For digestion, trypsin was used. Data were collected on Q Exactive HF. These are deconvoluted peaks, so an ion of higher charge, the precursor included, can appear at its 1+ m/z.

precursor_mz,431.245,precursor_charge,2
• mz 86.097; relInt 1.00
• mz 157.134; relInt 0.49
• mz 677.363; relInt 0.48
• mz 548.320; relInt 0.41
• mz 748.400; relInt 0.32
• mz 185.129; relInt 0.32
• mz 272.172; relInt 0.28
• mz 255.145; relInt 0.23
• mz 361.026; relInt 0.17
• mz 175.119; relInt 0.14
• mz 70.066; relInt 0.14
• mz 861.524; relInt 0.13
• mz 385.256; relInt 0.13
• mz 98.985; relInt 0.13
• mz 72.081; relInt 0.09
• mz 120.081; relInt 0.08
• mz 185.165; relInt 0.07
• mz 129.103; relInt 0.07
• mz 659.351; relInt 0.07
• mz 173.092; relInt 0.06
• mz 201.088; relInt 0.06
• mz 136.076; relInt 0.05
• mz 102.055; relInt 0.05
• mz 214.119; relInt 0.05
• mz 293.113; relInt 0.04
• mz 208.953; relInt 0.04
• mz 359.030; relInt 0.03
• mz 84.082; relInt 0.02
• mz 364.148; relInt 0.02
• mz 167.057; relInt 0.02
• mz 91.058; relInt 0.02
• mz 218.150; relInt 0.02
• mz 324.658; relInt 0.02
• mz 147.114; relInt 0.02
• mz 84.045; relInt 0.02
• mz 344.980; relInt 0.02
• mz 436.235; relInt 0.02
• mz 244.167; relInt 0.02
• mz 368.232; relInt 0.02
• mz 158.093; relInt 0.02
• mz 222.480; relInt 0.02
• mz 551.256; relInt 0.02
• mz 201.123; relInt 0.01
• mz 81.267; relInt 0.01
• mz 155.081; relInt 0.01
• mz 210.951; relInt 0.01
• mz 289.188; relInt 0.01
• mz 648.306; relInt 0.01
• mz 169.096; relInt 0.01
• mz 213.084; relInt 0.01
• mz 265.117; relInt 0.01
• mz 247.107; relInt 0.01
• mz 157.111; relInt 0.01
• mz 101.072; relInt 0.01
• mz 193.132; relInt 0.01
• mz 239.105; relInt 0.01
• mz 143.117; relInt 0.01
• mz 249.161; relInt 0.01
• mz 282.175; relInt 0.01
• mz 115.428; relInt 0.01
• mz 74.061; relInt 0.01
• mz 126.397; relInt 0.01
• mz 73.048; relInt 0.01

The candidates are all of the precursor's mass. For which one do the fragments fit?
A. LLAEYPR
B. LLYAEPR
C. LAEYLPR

Candidate C.

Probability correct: 0.99
Ion assignments: 175.119: y1, 272.172: y2, 385.256: y3, 548.320: y4, 677.363: y5, 748.400: y6, 185.129: b2, 158.093: y1-NH3, 255.145: y2-NH3, 368.232: y3-NH3, 659.351: y5-H2O, 157.134: a2, 173.092: internal AE-CO, 201.088: internal AE, 265.117: internal EY-CO, 293.113: internal EY, 364.148: internal AEY, 70.066: imm(P), 84.045: imm(E-H2O), 86.097: imm(L/I), 102.055: imm(E), 136.076: imm(Y)